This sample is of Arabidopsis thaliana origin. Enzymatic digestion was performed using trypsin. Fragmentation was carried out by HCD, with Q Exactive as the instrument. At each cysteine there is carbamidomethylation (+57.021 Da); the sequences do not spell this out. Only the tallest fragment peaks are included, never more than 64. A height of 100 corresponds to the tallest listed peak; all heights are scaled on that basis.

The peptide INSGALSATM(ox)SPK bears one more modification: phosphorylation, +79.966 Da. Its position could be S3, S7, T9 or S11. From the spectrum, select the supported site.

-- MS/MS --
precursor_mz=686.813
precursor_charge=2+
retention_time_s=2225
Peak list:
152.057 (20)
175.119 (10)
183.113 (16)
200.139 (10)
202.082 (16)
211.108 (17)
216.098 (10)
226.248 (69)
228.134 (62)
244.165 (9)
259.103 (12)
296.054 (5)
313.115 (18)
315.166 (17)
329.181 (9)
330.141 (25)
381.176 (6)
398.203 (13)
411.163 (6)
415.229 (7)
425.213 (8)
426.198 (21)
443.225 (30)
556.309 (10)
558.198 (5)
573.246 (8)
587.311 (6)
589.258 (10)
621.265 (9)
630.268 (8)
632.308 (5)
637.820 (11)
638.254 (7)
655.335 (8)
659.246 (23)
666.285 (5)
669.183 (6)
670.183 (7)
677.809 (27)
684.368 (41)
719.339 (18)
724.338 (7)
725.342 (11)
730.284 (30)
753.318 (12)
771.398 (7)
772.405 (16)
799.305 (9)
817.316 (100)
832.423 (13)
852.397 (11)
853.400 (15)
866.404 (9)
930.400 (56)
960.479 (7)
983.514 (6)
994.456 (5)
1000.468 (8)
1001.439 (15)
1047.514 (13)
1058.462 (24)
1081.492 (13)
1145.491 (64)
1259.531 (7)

It sits on S11: INSGALSATM(ox)S(ph)PK. Looking at y3 at 411.163 and y4 at 558.198, the match is with S11, not with T9. The fragment evidence, y3 at 411.163, y5 at 659.246 and y6 at 730.284, agrees with S11 but not with S7. The observation of b5 at 443.225, y7 at 817.316 and y8 at 930.400 is consistent with S11 and inconsistent with S3.

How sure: confident
Labelled peaks: [(817.32, "y7"), (1145.49, "y11"), (228.13, "b2"), (930.40, "y8"), (443.23, "b5"), (730.28, "y6"), (677.81, "parent-H2O++"), (330.14, "internal-NSGA"), (1058.46, "y10"), (659.25, "y5"), (426.20, "b5-NH3"), (719.34, "y7-H3PO4"), (315.17, "b3"), (211.11, "b2-NH3"), (202.08, "internal-NS"), (1001.44, "y9"), (1081.49, "y11-CH4SO"), (1047.51, "y11-H3PO4"), (832.42, "y8-H3PO4"), (753.32, "y7-CH4SO"), (259.10, "internal-NSG"), (637.82, "parent-H3PO4++"), (216.10, "internal-SGA"), (200.14, "a2"), (556.31, "b6"), (866.40, "y8-CH4SO"), (329.18, "internal-SGAL"), (244.17, "y2"), (621.27, "y12-H2O++"), (799.31, "y7-H2O"), (573.25, "y11++"), (425.21, "b5-H2O"), (630.27, "y12++"), (960.48, "y10-H3PO4"), (415.23, "a5"), (1259.53, "y12"), (411.16, "y3"), (666.29, "y6-CH4SO"), (558.20, "y4"), (632.31, "y6-H3PO4"), (994.46, "y10-CH4SO")]